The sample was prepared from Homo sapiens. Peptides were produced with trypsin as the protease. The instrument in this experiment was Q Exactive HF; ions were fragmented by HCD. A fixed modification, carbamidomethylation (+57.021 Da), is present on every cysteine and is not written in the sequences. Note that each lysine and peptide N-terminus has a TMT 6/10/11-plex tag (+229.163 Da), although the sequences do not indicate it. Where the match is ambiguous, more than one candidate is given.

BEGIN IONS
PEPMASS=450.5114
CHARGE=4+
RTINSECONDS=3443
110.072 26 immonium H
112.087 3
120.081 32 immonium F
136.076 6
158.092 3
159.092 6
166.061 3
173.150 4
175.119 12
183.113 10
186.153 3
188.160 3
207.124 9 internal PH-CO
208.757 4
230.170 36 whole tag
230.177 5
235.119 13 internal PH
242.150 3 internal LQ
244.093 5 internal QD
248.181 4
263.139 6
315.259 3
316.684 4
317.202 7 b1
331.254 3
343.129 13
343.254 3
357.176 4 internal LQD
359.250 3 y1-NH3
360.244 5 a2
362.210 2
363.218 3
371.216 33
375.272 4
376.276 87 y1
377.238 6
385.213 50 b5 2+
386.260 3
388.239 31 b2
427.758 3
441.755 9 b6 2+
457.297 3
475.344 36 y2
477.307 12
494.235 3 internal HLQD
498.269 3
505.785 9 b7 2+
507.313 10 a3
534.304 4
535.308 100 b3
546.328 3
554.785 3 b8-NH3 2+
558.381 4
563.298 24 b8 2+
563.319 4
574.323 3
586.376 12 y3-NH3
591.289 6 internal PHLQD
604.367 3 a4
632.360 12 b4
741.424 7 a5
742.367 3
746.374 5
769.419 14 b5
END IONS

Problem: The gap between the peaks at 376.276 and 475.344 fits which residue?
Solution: The spacing of 99.068 matches valine (V), whose residue mass is 99.068.

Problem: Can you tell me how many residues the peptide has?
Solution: 12 residues in total.

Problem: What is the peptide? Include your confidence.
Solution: SAFPHLQDAQVK - 99%

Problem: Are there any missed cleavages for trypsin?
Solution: No missed sites.

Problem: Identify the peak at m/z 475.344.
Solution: For m/z 475.344, the assignment is y2: the last 2 residues (VK), charge 1+.

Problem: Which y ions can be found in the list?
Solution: y1 and y2.